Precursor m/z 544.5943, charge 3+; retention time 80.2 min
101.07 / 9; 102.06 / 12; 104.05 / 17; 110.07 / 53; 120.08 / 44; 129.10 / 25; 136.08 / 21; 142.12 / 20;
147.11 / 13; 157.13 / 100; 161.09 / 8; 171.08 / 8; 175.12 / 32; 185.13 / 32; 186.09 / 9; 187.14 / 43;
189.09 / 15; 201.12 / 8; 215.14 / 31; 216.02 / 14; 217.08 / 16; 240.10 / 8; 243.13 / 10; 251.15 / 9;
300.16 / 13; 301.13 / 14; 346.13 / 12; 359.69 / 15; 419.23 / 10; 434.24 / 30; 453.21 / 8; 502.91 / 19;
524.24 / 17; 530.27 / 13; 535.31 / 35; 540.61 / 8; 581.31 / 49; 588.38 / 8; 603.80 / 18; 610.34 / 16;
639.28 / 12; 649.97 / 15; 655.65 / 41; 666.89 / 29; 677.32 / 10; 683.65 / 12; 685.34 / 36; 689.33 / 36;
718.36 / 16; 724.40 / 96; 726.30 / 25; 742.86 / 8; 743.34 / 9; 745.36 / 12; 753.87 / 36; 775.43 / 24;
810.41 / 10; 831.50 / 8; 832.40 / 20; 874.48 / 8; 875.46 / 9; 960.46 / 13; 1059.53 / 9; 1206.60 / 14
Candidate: FGVRFPAMSDAYDR
Conf.: 99%
Modifications: none
Mass error: +3.0 ppm
Explained intensity: 15%
Bonds covered: 7 of 13
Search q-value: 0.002
Order taken from the database: G2-A7, Y12-D13
Fragment assignments:
175.12,y_1
453.21,y_3
524.24,y_4
639.28,y_5
726.30,y_6
742.86,y_13^2
775.43,b_7
104.05,M immonium
120.08,F immonium
136.08,Y immonium
Likely also present: ITSEELHYFVQNHFTSAR [z=4] - b_2 215.14, y_4 434.24, y_5 581.31, y_6 718.36, y_7 832.40, y_8 960.46, y_9 1059.53, y_10 1206.60

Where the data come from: Derived from Mus musculus. Recorded for this sample: genotype: wild type; health: healthy. Digestion enzyme: trypsin. Acquisition details: instrument Q Exactive HF-X, fragmentation HCD.